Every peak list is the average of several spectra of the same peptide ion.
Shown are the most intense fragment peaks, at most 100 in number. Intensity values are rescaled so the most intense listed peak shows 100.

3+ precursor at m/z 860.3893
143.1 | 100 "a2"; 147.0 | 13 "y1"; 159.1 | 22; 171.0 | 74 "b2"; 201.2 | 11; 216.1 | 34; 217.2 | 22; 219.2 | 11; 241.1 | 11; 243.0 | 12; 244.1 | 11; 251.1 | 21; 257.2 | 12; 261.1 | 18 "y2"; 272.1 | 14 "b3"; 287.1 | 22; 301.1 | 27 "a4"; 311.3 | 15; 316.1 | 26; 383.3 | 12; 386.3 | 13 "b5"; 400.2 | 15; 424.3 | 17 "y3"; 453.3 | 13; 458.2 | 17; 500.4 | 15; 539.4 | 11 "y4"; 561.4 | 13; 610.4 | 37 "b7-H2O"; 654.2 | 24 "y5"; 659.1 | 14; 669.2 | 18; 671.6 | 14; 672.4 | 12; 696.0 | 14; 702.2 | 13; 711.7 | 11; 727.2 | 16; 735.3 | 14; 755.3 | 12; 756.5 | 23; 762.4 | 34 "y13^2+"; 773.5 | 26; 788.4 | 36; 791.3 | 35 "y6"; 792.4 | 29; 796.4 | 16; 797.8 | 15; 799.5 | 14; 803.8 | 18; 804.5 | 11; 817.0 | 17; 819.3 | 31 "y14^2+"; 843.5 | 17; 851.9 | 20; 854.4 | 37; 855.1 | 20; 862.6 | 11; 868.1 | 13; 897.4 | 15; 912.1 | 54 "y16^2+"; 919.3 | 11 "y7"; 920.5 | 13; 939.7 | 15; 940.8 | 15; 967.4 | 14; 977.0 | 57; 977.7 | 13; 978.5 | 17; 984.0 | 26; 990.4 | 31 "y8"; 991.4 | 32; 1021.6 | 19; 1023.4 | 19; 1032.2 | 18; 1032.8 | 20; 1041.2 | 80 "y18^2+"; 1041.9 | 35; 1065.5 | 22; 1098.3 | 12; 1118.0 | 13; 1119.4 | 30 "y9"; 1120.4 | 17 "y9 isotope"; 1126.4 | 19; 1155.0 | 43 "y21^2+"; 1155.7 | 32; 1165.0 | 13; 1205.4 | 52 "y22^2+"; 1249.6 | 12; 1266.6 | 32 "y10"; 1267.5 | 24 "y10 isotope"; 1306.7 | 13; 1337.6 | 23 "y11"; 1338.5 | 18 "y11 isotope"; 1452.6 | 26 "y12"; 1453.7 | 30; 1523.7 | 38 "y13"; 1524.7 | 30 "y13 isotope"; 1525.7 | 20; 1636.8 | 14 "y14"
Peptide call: AVTGGLEEDALADAFEAQHDDYNK (confidence 99%)
PTMs: none
Monoisotopic mass: 2578.1460 Da
Explained intensity: 43%
Cleavages seen: 19 of 23
Taxon: Escherichia coli

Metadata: Species of origin: Escherichia coli. Fragmentation: HCD. MS2 resolution: low (0.5 m/z tolerance).